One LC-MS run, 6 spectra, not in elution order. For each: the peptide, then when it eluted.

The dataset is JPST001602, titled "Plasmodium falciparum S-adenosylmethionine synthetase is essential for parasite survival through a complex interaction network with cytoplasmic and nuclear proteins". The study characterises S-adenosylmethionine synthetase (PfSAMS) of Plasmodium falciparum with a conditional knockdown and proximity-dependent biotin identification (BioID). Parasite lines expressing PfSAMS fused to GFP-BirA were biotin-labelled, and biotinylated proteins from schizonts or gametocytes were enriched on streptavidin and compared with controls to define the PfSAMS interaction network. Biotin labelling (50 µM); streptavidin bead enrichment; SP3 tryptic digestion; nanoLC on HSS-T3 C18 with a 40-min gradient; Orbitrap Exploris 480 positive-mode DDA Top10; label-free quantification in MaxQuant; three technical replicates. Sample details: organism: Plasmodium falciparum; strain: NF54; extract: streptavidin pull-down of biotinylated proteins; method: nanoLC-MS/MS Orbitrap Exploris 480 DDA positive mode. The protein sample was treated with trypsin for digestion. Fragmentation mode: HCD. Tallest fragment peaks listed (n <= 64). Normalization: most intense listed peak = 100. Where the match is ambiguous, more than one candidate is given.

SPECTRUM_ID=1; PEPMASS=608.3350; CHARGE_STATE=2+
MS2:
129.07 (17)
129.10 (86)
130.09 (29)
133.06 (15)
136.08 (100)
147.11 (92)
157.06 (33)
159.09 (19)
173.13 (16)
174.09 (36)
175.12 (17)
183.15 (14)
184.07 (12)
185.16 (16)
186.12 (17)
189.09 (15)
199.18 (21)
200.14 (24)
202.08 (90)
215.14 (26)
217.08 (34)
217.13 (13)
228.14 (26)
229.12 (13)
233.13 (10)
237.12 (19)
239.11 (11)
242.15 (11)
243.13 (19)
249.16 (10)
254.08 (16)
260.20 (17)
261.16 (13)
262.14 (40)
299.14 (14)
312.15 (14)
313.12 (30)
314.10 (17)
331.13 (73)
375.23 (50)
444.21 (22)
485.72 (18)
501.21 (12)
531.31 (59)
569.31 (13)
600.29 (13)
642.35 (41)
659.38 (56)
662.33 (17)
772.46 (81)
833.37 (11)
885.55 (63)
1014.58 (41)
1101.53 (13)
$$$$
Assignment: NSELLQGVLDK, confident
Marked peaks: 129.10 is y1-H2O | 130.09 is y1-NH3 | 147.11 is y1 | 174.09 is a2 | 184.07 is b2-H2O | 189.09 is int. SE-CO | 202.08 is b2 | 215.14 is int. EL-CO | 217.08 is int. SE | 229.12 is int. LD | 242.15 is int. LQ | 243.13 is int. EL | 262.14 is y2 | 313.12 is b3-H2O | 314.10 is b3-NH3 | 331.13 is b3 | 375.23 is y3 | 444.21 is b4 | 531.31 is y5 | 642.35 is y6-NH3 | 659.38 is y6 | 772.46 is y7 | 1014.58 is y9
Retention time: 30.7 min

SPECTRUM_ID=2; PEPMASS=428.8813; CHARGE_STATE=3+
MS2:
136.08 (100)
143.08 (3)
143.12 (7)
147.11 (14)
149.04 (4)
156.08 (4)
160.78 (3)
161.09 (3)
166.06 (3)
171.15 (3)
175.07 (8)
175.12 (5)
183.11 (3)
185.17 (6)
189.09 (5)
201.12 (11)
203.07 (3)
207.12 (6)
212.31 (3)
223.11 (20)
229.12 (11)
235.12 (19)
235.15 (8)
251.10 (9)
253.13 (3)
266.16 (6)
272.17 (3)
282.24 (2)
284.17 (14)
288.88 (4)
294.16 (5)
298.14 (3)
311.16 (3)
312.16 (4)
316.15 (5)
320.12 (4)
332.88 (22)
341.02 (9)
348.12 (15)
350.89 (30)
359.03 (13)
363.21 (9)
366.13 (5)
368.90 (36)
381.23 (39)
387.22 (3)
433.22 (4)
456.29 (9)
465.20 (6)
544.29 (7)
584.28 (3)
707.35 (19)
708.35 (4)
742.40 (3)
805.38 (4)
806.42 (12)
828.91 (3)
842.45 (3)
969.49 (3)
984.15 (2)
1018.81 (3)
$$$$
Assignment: IDSYVYYPHK, confident
Marked peaks: 136.08 is Y immonium | 147.11 is y1 | 175.07 is int. DS-CO | 201.12 is a2 | 203.07 is int. DS | 207.12 is int. PH-CO | 223.11 is int. SY-CO | 229.12 is b2 | 235.12 is int. PH | 251.10 is int. SY | 266.16 is y2-H2O | 284.17 is y2 | 298.14 is b3-H2O | 316.15 is b3 | 348.12 is int. DSY-H2O | 363.21 is y3-H2O | 366.13 is int. DSY | 381.23 is y3 | 465.20 is int. DSYV | 544.29 is y4 | 707.35 is y5 | 806.42 is y6 | 969.49 is y7
Retention time: 22.1 min

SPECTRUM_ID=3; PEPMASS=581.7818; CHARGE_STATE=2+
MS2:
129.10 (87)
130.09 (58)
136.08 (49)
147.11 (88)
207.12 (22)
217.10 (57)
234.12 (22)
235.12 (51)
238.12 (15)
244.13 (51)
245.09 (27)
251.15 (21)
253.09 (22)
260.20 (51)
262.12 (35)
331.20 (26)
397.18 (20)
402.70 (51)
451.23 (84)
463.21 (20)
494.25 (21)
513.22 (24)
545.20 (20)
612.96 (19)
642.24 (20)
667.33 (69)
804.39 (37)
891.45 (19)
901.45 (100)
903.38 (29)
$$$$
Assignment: FNPHYDEIK, confident
Marked peaks: 129.10 is y1-H2O | 130.09 is y1-NH3 | 136.08 is Y immonium | 147.11 is y1 | 207.12 is int. PH-CO | 234.12 is a2 | 235.12 is int. PH | 245.09 is b2-NH3 | 260.20 is y2 | 262.12 is b2 | 402.70 is y6++ | 451.23 is y7++ | 667.33 is y5 | 804.39 is y6 | 901.45 is y7 | 903.38 is b7
Retention time: 19.5 min

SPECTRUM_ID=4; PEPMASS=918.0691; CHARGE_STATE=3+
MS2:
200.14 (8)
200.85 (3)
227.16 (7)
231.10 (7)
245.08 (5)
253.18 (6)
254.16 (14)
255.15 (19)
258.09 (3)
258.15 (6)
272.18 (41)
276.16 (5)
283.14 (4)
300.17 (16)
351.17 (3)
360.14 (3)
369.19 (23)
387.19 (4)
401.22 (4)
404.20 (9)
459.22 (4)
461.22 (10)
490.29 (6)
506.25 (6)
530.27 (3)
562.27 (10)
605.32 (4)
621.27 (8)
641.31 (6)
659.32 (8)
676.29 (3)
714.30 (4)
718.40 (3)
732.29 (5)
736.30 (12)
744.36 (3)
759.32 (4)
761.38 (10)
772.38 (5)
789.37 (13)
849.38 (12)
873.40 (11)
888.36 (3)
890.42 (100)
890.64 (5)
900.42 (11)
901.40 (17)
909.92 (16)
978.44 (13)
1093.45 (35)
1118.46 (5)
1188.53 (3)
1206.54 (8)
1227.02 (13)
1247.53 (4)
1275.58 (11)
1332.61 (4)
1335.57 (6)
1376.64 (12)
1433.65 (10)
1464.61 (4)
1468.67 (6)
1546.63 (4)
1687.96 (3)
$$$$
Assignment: WLTEEEKDQEEEIDELDDTEEK, confident
Marked peaks: 258.15 is y2-H2O | 272.18 is a2 | 276.16 is y2 | 300.17 is b2 | 360.14 is y6-NH3++ | 387.19 is y3-H2O | 401.22 is b3 | 506.25 is y4 | 621.27 is y5 | 736.30 is y6 | 849.38 is y7 | 978.44 is y8 | 1093.45 is y9 | 1188.53 is y10-H2O | 1206.54 is y10 | 1227.02 is y20++ | 1335.57 is y11 | 1464.61 is y12 | 1546.63 is b12
Retention time: 28.3 min

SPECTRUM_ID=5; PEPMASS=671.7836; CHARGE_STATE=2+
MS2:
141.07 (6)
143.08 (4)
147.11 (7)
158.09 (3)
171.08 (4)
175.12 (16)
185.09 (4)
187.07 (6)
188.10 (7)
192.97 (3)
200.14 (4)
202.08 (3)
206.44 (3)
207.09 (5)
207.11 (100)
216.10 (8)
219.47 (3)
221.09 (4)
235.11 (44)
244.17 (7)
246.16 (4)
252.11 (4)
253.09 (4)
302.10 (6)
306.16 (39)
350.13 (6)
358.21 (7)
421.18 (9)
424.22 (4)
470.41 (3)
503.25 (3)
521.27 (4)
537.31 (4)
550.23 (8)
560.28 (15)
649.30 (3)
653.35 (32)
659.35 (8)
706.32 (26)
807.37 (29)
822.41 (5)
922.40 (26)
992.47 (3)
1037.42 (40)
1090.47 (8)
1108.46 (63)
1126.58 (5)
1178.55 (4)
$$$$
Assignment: AYADDTGVEDMR, confident
Marked peaks: 158.09 is y1-NH3 | 175.12 is y1 | 187.07 is int. AD | 207.11 is a2 | 235.11 is b2 | 302.10 is int. ADD | 306.16 is y2 | 350.13 is int. YAD | 421.18 is y3 | 550.23 is y4 | 649.30 is y5 | 706.32 is y6 | 807.37 is y7 | 922.40 is b9 | 1037.42 is b10 | 1108.46 is y10
Retention time: 20.1 min

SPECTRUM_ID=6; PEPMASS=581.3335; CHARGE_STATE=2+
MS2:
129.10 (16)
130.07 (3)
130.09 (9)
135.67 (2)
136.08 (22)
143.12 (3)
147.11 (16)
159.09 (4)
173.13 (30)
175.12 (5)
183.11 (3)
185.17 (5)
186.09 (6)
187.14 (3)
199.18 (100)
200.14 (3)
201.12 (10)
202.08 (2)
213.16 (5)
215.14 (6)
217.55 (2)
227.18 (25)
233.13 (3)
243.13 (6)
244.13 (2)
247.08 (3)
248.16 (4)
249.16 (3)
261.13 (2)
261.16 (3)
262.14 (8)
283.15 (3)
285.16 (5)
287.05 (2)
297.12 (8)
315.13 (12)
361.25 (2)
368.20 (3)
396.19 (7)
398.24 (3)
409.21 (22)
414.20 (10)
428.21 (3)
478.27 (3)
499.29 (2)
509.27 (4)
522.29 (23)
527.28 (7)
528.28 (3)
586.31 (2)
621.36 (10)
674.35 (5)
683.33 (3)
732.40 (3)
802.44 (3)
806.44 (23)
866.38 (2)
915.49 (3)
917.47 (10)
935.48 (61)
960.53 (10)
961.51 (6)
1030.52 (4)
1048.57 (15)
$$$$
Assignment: IIEGQVLFDK, confident
Marked peaks: 129.10 is y1-H2O | 130.09 is y1-NH3 | 147.11 is y1 | 185.17 is int. VL-CO | 186.09 is int. GQ | 199.18 is a2 | 213.16 is int. VL | 215.14 is int. IE-CO | 227.18 is b2 | 243.13 is int. IE | 244.13 is y2-H2O | 262.14 is y2 | 285.16 is int. GQV | 297.12 is int. EGQ-H2O | 315.13 is int. EGQ | 398.24 is int. GQVL | 409.21 is y3 | 414.20 is int. EGQV | 428.21 is int. IEGQ | 522.29 is y4 | 621.36 is y5 | 732.40 is y6-NH3 | 806.44 is y7 | 917.47 is y8-H2O | 935.48 is y8 | 1048.57 is y9
Retention time: 29.4 min